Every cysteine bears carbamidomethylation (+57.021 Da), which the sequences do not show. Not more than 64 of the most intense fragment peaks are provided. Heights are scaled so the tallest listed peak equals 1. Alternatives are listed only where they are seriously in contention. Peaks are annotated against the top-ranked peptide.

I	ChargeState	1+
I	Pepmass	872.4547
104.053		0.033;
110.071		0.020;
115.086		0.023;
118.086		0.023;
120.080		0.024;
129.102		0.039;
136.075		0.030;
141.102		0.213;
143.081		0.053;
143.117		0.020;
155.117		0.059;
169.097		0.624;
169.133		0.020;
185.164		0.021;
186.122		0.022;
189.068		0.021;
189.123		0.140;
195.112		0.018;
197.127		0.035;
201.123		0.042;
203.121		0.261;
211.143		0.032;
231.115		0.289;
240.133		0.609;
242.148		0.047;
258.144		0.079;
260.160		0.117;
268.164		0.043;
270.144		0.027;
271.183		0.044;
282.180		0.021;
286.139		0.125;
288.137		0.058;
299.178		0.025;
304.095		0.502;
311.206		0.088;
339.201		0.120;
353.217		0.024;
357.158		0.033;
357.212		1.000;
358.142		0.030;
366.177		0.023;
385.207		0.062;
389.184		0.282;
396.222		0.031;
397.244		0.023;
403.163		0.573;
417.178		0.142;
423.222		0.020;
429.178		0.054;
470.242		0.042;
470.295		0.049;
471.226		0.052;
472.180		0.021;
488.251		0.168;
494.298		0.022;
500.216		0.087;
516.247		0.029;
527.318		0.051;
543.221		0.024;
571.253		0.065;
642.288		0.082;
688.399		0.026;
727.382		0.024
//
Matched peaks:
* 118.086 = y1 +V
* 189.123 = y2 +A
* 260.160 = y3 +A
* 357.212 = y4 +P
* 470.295 = y5 +I
* 231.115 = b2 +VM
* 288.137 = b3 +G
* 403.163 = b4 +D
* 516.247 = b5 +I
* 242.148 = y3-H2O
* 339.201 = y4-H2O
* 203.121 = a2
* 488.251 = a5
* 240.133 = internal PAA
* 282.180 = internal IPA
* 286.139 = internal GDI
* 304.095 = internal MGD
* 353.217 = internal IPAA
* 417.178 = internal MGDI
* 104.053 = Imm-M
Top hit: VMGDIPAAV
Match probability: 0.99
Modified residues: none
Molecular formula: C38H65N9O12S
Calculated mass: 871.4473 Da
Intensity explained: 62%
Protein: Nuclear autoantigenic sperm protein (NASP, P49321)
Protein positions: 55-63
Observed mass: 871.447 Da
Stretches of unproven order: V1-M2

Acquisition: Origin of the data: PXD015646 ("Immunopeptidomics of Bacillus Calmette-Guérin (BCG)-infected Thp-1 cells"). The study looks for mycobacterial peptides presented by HLA molecules on THP-1 macrophages infected with BCG, to find new tuberculosis vaccine antigens. HLA class I (W6/32) peptides were eluted from infected cells under several conditions (live or heat-killed BCG, with or without IFN-gamma plus anti-IL10, harvested at 1 or 7 days). Each sample was split into two HPLC fraction pools. Sample details: organism: Homo sapiens infected with Mycobacterium bovis BCG; strain: THP-1; material: macrophage-like cells (PMA-differentiated); treatment: infection with BCG-GFP; extract: HLA class I-bound peptides (W6/32 immunoprecipitation); fraction: pooled odd HPLC fractions. Protease: none. Analysis was carried out on Orbitrap Fusion Lumos.